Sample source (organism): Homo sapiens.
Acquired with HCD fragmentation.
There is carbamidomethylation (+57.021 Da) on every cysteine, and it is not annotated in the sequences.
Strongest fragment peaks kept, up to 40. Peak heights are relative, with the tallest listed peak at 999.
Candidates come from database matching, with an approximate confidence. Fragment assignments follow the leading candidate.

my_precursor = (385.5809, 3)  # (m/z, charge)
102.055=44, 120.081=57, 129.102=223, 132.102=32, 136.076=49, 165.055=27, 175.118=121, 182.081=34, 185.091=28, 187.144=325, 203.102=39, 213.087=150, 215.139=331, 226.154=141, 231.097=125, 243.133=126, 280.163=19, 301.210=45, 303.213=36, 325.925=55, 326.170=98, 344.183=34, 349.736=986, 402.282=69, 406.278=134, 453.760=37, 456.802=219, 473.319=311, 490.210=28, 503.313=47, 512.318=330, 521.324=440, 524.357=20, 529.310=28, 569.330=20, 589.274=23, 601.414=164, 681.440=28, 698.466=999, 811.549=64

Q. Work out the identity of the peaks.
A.
  175.118 y1+
  303.213 y2+
  402.282 y3+
  473.319 y4+
  601.414 y5+
  301.210 y5++
  698.466 y6+
  349.736 y6++
  811.549 y7+
  406.278 y7++
  456.802 y8++
  521.324 y9++
  243.133 b2+
  344.183 b3+
  681.440 y6-NH3+
  512.318 y9-H2O++
  326.170 b3-H2O+
  215.139 a2+
  203.102 int ET-CO
  213.087 int ET-H2O
  226.154 int PK
  231.097 int ET
  524.357 int PKAVK
  102.055 imm E

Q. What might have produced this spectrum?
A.
1. IETLPKAVKR (very strong)

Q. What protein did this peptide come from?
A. Nucleosome assembly protein 1-like 4 (NAP1L4, Q99733), residues 56 to 65.

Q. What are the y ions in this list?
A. y1, y2, y3, y4, y5, y6, y7, y8 and y9.

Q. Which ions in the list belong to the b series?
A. b2 and b3.

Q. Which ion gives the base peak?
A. At m/z 698.466 the ion is y6+, which denotes the last 6 residues (PKAVKR), charge 1+.